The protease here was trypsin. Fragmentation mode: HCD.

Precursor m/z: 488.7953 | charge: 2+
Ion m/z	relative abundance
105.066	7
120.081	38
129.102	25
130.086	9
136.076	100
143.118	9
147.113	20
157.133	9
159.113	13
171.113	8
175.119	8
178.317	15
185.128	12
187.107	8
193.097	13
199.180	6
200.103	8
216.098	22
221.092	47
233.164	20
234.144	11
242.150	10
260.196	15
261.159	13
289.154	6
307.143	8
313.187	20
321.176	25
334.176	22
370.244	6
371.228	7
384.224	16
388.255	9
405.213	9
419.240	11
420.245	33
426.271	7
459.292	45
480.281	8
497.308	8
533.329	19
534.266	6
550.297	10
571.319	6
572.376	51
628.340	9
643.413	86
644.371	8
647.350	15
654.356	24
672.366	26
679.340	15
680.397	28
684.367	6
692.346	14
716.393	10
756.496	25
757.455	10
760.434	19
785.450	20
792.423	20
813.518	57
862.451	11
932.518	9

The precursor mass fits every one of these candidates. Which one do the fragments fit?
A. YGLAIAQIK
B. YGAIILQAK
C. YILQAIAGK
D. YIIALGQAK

A: YGLAIAQIK. The b and y ions that match come to 11 for A, 7 for B, 4 for C and 2 for D.

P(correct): 85%
Other candidates: YGLALAQIK - 10%
What each peak is, taking the likeliest candidate: 147.11 is y1, 260.20 is y2, 388.26 is y3, 459.29 is y4, 572.38 is y5, 643.41 is y6, 756.50 is y7, 813.52 is y8, 221.09 is b2, 334.18 is b3, 405.21 is b4, 129.10 is y1-H2O, 130.09 is y1-NH3, 370.24 is y3-H2O, 371.23 is y3-NH3, 571.32 is b6-H2O, 193.10 is a2, 480.28 is prec-NH3 2+, 143.12 is internal GL-CO, 157.13 is internal LA-CO, 171.11 is internal GL, 185.13 is internal LA, 200.10 is internal AQ, 242.15 is internal QI, 313.19 is internal IAQ, 384.22 is internal AIAQ, 426.27 is internal IAQI, 136.08 is Y immonium
Likely co-fragmented peptide: LRAETTLFIVSSK (3+), giving 234.14 is y2, 321.18 is y3, 420.25 is y4, 533.33 is y5, 672.37 is b6, 680.40 is y6, 785.45 is b7, 932.52 is b8